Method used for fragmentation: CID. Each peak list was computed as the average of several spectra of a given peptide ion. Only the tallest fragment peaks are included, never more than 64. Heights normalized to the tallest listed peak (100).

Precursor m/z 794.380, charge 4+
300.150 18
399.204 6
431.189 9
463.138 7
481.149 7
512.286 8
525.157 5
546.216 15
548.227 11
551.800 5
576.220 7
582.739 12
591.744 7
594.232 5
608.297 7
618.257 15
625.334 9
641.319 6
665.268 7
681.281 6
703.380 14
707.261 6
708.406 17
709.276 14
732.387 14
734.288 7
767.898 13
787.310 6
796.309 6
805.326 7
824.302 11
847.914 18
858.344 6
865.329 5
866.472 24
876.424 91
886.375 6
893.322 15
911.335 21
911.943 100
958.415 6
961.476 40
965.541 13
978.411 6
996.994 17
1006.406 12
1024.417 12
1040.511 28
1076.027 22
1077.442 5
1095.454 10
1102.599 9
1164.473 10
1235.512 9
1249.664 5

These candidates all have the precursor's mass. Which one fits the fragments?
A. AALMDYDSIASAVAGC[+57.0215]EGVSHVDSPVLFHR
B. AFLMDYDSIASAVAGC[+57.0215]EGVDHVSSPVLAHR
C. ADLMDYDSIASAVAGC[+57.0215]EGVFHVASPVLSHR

Option C, ADLMDYDSIASAVAGC[+57.0215]EGVFHVASPVLSHR. Matched b and y ion counts: 1 for A, 4 for B and 28 for C.

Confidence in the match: confident, 99%
Interpreted peaks:
b3 300.150
y3 399.204
b4 431.189
internal-DYDS 481.149
y4 512.286
internal-MDYD 525.157
b5 546.216
y10²⁺ 551.800
y17³⁺ 608.297
y11²⁺ 625.334
y18³⁺ 641.319
a6 681.281
y13²⁺ 703.380
y6 708.406
b6 709.276
y14²⁺ 767.898
a7 796.309
b7 824.302
y15²⁺ 847.914
y8 866.472
y16²⁺ 876.424
b8-H2O 893.322
b8 911.335
y17²⁺ 911.943
y18²⁺ 961.476
y9 965.541
y19²⁺ 996.994
b9-H2O 1006.406
b9 1024.417
y20²⁺ 1040.511
y21²⁺ 1076.027
b10-H2O 1077.442
b10 1095.454
y10 1102.599
b11-H2O 1164.473
b12-H2O 1235.512
y11 1249.664